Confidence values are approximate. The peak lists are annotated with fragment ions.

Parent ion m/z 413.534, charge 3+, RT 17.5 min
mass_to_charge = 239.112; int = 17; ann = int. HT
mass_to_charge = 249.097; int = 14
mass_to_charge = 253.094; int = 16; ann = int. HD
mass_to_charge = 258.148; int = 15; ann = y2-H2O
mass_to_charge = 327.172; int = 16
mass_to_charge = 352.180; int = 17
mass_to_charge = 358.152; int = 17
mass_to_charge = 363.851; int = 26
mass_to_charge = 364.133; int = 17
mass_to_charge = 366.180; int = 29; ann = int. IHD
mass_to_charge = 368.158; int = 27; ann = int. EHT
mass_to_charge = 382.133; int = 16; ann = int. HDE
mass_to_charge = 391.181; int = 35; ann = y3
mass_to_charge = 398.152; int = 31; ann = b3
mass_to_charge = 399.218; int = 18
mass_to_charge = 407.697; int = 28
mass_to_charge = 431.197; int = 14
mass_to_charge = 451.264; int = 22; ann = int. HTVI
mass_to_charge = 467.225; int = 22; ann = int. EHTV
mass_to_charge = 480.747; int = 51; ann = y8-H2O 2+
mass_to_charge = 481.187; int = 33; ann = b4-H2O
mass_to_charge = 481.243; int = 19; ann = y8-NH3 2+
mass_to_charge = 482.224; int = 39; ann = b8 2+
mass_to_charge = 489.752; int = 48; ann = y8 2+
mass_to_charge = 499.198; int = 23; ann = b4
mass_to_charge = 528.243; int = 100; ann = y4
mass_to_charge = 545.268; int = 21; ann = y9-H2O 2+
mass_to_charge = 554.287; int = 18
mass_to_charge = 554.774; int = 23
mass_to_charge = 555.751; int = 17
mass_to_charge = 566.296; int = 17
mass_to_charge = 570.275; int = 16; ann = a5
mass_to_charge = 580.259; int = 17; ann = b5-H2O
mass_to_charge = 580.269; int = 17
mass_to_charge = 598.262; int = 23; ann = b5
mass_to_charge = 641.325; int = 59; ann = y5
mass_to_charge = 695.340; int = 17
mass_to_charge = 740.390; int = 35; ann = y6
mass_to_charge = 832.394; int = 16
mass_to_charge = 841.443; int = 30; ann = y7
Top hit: MEHTVIHDEK
Confidence: confident
PTMs: none
Molecular formula: C52H83N15O18S
Theoretical neutral mass: 1237.5761 Da
Cleavages seen: 7 of 9
Measured neutral mass: 1237.580 Da
Residues the ladder does not order: M1-E2, E9-K10

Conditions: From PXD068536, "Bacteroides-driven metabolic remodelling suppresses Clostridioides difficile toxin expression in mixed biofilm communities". Sample species: Phocaeicola dorei CL02T00C15. Recorded for this sample: strain: CL02T00C15; medium: SAB+ broth. Proteolysis was carried out with trypsin. The instrument in this experiment was timsTOF Pro.